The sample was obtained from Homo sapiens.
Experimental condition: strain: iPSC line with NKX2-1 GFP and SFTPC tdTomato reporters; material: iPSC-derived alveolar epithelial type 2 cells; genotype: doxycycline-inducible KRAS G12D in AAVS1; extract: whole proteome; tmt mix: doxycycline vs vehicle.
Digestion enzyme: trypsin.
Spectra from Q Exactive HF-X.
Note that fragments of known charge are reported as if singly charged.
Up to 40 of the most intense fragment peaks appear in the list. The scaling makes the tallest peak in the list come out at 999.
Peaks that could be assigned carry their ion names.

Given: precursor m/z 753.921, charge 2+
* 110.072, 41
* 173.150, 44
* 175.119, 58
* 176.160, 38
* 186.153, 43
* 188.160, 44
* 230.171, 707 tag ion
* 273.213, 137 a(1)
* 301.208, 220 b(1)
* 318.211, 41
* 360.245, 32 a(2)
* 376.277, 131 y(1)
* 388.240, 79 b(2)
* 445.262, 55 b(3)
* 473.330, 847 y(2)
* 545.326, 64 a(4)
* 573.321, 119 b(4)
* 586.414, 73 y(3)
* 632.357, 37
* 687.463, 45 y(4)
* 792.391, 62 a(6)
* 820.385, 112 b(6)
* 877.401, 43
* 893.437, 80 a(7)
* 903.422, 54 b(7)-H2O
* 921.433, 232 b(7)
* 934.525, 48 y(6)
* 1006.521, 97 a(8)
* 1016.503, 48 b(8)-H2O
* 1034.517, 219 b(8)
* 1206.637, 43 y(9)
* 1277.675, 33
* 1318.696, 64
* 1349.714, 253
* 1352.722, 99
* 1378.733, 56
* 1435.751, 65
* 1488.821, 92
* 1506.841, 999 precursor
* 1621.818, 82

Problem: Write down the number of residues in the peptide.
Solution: Residues: 10.

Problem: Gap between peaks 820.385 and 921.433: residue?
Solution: A difference of 101.048 is observed; it matches threonine (T), residue mass 101.048.

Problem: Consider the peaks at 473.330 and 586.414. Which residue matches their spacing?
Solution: Here the gap is 113.084, a match for leucine or isoleucine (L/I) with its residue mass of 113.084.

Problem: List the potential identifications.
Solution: [TMT6plex]-ASGQSC[Carbamidomethyl]TLPK[TMT6plex]
Reliability: near certain, 99%